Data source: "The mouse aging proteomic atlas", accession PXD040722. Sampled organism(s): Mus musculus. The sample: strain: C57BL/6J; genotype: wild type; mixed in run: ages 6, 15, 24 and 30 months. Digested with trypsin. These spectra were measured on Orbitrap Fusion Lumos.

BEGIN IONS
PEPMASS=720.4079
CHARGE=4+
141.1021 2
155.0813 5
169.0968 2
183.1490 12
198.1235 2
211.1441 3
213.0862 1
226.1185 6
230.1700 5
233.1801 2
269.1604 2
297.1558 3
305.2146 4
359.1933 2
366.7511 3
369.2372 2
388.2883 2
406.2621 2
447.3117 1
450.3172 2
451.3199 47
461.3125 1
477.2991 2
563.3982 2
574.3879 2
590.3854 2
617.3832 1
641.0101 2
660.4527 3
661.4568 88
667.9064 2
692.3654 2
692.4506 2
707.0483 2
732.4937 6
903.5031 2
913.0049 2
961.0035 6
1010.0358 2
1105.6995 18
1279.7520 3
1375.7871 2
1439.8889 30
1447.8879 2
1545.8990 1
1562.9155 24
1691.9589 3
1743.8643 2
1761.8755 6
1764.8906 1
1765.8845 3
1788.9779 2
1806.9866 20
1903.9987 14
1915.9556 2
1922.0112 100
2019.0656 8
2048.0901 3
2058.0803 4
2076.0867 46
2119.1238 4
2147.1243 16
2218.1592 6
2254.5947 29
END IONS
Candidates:
1) (tmtpro)-RK(tmtpro)PDQTLDEDDPGAAPLK(tmtpro)	secure, 99%
Molecular formula: C107[13C]21H211N27[15N]6O40 | Mass error: +0.3 ppm | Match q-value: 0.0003 | Protein match: Basigin (Bsg, P18572) | Location: 353-370 | Protein's organism: Mus musculus | Neutral mass: 2877.602 Da
Explained peaks:
m/z 141.1021: int AP-CO
m/z 155.0813: int PG
m/z 169.0968: int AP
m/z 183.1490: int PL-CO
m/z 211.1441: int PL
m/z 213.0862: int PD
m/z 226.1185: int PGA
m/z 297.1558: int PGAA
m/z 305.2146: intact tag
m/z 366.7511: y4 2+
m/z 369.2372: b4 3+
m/z 447.3117: b2 2+
m/z 451.3199: y1
m/z 461.3125: b1
m/z 617.3832: b5 2+
m/z 661.4568: y3
m/z 667.9064: b6 2+
m/z 732.4937: y4
m/z 1010.0358: b12 2+
m/z 1105.6995: b4
m/z 1447.8879: b7
m/z 1545.8990: b8-NH3
m/z 1562.9155: b8
m/z 1691.9589: b9
m/z 1788.9779: b10-H2O
m/z 1806.9866: b10
m/z 1903.9987: b11-H2O
m/z 1922.0112: b11
m/z 2019.0656: b12
m/z 2048.0901: a13
m/z 2058.0803: b13-H2O
m/z 2076.0867: b13
m/z 2119.1238: a14
m/z 2147.1243: b14
m/z 2218.1592: b15